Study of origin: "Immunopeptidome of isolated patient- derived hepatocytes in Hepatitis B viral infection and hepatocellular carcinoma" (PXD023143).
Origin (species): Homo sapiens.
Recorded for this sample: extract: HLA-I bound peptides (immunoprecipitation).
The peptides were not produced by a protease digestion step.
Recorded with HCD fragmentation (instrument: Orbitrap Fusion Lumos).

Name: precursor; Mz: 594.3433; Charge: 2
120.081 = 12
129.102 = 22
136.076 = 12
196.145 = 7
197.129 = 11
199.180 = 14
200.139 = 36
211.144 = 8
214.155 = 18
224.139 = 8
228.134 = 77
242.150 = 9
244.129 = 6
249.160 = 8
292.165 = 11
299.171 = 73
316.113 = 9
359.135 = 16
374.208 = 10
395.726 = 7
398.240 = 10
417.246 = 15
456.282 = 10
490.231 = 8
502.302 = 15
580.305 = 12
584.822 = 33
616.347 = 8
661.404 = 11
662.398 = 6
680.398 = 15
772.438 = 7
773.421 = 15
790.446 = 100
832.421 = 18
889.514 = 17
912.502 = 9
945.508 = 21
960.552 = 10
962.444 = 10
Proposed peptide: NLAVPLYKNGV (confidence 99%)
Error: +0.9 ppm; Bond coverage: 5 of 10; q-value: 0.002; Source protein: Carbamoyl-phosphate synthase [ammonia], mitochondrial (CPS1, P31327); Location: 1063-1073; Residues the ladder does not order: N1-L2, P5-L6, K8-V11
Identified fragments: 136.076 -> immonium Y, 197.129 -> internal VP, 200.139 -> a2, 211.144 -> internal PL, 228.134 -> b2, 292.165 -> internal YK, 299.171 -> b3, 374.208 -> internal PLY, 395.726 -> y7^2, 398.240 -> b4, 417.246 -> y4, 502.302 -> internal PLYK, 580.305 -> y5, 616.347 -> internal PLYKN, 773.421 -> y7-NH3, 790.446 -> y7, 889.514 -> y8, 960.552 -> y9